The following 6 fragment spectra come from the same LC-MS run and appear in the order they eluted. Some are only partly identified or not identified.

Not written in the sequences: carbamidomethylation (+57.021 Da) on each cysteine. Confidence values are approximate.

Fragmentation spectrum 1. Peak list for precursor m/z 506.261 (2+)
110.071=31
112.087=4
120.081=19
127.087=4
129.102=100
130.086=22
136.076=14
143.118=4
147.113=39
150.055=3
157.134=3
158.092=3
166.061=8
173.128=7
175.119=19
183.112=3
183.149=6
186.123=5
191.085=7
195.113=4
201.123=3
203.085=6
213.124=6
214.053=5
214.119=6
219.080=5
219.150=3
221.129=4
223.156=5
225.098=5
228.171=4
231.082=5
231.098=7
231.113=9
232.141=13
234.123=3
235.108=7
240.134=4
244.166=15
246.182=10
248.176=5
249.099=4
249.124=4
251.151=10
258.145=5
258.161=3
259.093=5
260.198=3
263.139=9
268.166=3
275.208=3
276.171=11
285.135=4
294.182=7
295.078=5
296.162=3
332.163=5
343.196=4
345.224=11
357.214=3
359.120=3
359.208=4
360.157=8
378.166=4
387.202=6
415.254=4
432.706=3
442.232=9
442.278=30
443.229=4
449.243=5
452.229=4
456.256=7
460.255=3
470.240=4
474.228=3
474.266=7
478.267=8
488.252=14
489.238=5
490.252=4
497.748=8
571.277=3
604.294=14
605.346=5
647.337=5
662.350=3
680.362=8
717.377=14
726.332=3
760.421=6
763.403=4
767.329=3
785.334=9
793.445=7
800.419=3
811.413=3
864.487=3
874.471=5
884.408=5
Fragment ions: y1-H2O (129.102); y1 (147.113); y1-NH3 (130.086); immonium F (120.081); prec-NH3++ (497.748); y5 (680.362); y6 (793.445); prec-CH4SO++ (474.266); a2 (191.085); b2 (219.080); b3 (332.163); y5-H2O (662.350); y2 (275.208); y7 (864.487); b3-CH4SO (268.166)
Putative peptide: M(ox)AIEEFKK
ID confidence: 65%

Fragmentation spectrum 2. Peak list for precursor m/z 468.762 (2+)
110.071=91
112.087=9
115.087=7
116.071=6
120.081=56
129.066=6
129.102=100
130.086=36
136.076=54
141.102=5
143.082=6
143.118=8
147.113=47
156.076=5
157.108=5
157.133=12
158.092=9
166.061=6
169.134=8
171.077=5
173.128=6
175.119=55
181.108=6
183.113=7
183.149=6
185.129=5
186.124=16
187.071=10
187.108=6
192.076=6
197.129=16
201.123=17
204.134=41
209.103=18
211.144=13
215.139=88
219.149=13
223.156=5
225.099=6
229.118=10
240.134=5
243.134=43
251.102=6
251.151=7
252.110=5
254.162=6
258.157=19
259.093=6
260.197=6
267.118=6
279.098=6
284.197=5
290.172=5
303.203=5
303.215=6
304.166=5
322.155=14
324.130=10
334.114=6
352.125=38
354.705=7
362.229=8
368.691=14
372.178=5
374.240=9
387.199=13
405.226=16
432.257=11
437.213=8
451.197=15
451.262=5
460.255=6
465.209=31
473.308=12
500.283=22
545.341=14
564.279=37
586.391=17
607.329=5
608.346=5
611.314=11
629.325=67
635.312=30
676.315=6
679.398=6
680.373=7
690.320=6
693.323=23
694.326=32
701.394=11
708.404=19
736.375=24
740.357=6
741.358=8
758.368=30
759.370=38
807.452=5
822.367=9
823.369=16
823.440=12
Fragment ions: y1 (175.119); immonium Y (136.076); y5 (708.404); a2 (201.123); y4 (545.341); y3 (432.257); b2 (229.118); immonium R-NH3 (112.087); y1-NH3 (158.092); y5++ (354.705); y2 (303.215); y1-H2O (157.108)
Putative peptide: LDYLEKR
ID confidence: 90%
Modified residues: none; Formula: C42H69N11O13

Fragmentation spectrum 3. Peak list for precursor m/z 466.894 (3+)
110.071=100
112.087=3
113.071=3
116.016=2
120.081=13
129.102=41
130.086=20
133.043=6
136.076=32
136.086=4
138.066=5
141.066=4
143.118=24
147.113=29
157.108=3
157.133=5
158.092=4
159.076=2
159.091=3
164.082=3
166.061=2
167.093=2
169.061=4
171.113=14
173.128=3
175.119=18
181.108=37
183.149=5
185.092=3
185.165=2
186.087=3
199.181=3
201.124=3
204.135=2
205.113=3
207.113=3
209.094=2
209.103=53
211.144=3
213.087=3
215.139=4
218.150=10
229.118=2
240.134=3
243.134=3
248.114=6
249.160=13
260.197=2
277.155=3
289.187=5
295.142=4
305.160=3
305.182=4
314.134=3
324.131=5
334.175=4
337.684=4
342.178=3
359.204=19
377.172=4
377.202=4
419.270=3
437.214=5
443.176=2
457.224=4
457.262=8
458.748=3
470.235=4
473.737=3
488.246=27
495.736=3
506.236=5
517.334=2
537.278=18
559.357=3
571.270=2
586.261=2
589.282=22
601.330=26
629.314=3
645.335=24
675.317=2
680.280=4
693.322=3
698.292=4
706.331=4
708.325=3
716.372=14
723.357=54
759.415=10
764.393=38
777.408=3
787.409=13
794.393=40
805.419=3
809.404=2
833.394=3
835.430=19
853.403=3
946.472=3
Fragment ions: -
Putative peptide: no peptide assigned
Seems to contain ions of: VAYIEPSR (2+), giving b2 (171.113); y1 (175.119); b3 (334.175); y3 (359.204); y4 (488.246); y5 (601.330); y6 (764.393); y7 (835.430)

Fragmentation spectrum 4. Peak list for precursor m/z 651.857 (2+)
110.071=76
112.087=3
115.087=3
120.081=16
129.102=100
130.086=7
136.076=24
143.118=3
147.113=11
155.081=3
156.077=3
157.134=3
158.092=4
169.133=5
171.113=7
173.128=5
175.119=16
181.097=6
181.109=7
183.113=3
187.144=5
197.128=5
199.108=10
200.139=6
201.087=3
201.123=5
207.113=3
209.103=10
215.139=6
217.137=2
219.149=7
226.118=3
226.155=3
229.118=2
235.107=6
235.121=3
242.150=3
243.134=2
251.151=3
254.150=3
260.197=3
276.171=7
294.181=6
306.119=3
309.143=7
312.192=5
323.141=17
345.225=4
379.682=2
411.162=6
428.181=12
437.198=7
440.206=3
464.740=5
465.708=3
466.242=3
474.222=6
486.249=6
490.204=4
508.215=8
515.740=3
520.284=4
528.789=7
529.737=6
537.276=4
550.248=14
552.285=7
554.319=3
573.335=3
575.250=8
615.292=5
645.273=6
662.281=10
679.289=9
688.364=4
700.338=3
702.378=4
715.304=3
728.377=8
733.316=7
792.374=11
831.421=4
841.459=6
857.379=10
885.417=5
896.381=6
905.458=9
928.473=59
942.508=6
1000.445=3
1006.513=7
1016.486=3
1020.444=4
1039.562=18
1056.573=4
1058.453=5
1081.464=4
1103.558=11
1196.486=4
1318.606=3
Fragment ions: -
Putative peptide: no peptide assigned

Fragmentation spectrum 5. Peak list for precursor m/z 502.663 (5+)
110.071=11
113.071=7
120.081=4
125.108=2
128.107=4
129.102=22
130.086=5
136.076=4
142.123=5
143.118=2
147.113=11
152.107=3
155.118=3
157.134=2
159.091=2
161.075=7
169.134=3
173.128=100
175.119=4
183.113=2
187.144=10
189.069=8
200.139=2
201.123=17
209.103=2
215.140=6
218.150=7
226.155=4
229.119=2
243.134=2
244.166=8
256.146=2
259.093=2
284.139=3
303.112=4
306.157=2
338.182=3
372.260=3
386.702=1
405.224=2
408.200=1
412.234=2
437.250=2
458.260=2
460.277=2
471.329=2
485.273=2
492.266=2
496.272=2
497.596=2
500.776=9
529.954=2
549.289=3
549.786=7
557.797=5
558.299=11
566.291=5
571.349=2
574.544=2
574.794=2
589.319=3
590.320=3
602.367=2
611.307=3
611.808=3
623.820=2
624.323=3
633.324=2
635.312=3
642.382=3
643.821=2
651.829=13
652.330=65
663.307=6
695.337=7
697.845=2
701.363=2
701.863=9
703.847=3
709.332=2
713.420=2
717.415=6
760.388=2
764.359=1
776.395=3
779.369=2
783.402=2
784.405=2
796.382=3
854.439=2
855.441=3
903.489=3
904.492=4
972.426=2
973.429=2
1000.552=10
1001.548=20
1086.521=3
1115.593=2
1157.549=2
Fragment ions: y1-H2O (129.102); y1 (147.113); immonium H (110.071); a2 (187.144); y2 (244.166); y12-NH3++ (695.337); b2 (215.140); y1-NH3 (130.086); y2-H2O (226.155); y12++ (703.847); y10++ M+1 (611.808); y3 (372.260); y10++ (611.307); y5 (602.367); y4 (471.329); y13++ (760.388)
Putative peptide: LTPAHVEEILNAHTDEHMVKPK
ID confidence: 90%
Modified residues: none; Formula: C110H177N31O34S
Likely interfering peptide: TVGMNPWKEEIAK (3+), giving b2 (201.123); y2 (218.150); y4 (460.277); y5 (589.319); y6 (717.415); y7 (903.489); y8 (1000.552)

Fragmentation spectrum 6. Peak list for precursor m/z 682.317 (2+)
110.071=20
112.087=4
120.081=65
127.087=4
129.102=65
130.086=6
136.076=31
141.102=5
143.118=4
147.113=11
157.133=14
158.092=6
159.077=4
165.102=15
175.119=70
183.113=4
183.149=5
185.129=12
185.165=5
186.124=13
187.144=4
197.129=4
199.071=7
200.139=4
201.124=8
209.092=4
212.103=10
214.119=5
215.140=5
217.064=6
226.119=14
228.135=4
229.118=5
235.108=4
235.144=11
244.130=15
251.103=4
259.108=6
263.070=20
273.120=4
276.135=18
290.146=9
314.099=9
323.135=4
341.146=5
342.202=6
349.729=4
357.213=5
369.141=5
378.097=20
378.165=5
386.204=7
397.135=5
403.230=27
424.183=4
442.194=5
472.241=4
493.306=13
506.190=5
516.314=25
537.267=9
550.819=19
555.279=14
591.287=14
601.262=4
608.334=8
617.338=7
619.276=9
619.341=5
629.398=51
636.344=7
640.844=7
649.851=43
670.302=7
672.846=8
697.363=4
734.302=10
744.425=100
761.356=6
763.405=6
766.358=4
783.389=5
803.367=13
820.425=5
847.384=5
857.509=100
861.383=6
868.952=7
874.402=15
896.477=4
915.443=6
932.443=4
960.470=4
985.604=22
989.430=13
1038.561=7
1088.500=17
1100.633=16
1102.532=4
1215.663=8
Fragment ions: y1 (175.119); immonium F (120.081); b2 (276.135); y9 (1088.500); y7 (874.402); y4 (591.287); y6 (803.367); y8 (989.430); b2-NH3 (259.108); y1-NH3 (158.092); immonium R-NH3 (112.087)
Putative peptide: FQVDAPDWTER
ID confidence: 90%
Modified residues: none; Formula: C61H86N16O20
Likely interfering peptide: M(ox)DDKLDLILDR (2+), giving b2 (263.070); y2 (290.146); b3 (378.097); y3 (403.230); b4 (506.190); y4 (516.314); b5 (619.276); y5 (629.398); b6 (734.302); y6 (744.425); b7 (847.384); y7 (857.509); b8 (960.470); y8 (985.604); y9 (1100.633); y10 (1215.663)

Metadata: Digestion: trypsin. Fragmentation: HCD; instrument: Orbitrap Exploris 480.